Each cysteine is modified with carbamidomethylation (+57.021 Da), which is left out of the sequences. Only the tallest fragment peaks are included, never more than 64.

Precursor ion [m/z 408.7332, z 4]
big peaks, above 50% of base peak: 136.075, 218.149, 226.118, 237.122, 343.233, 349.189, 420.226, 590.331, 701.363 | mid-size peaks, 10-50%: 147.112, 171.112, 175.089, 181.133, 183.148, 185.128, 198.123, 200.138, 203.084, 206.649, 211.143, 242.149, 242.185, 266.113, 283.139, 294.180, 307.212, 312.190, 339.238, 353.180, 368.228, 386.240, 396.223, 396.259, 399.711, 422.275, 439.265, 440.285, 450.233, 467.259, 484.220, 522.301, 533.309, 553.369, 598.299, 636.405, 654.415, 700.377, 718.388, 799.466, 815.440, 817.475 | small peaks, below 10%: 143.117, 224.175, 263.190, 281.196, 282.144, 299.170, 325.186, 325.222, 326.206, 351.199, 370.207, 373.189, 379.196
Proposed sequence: KLTPITYPQGLAMAK
Assignment confidence: 0.99
Lower-ranked matches: none
Source protein: Ras-related C3 botulinum toxin substrate 1 (Rac1, P63001) | Measured neutral mass: 1630.904 Da | Residues whose order the peaks leave open: K1-L2
Annotation: 590.331 y(6), 420.226 y(4), 218.149 y(2), 701.363 y(7)-NH3, 226.118 int PQ, 136.075 imm(Y), 343.233 b(3), 349.189 y(3), 283.139 int PQG, 718.388 y(7), 440.285 b(4), 242.149 int GLA, 147.112 y(1), 815.440 y(8), 467.259 int PQGLA, 399.711 y(8)-NH3^2+, 636.405 b(6)-H2O, 198.123 int PQ-CO, 396.223 int PQGL, 817.475 b(7), 175.089 int AM-CO, 422.275 b(4)-H2O, 654.415 b(6), 553.369 b(5), 185.128 int LA, 312.190 int LTP, 242.185 b(2), 183.148 int PI-CO, 799.466 b(7)-H2O, 294.180 int LTP-H2O, 203.084 int AM, 211.143 int PI, 200.138 y(2)-H2O, 533.309 y(5), 598.299 int PQGLAM, 171.112 int GL, 299.170 int QGL, 325.222 b(3)-H2O, 224.175 b(2)-H2O, 370.207 int QGLA, 326.206 b(3)-NH3, 373.189 int GLAM, 143.117 int GL-CO

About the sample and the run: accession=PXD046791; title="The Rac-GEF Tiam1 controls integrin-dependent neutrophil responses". The sample comes from Mus musculus. Digested with trypsin. Acquired on Orbitrap Fusion Lumos with HCD.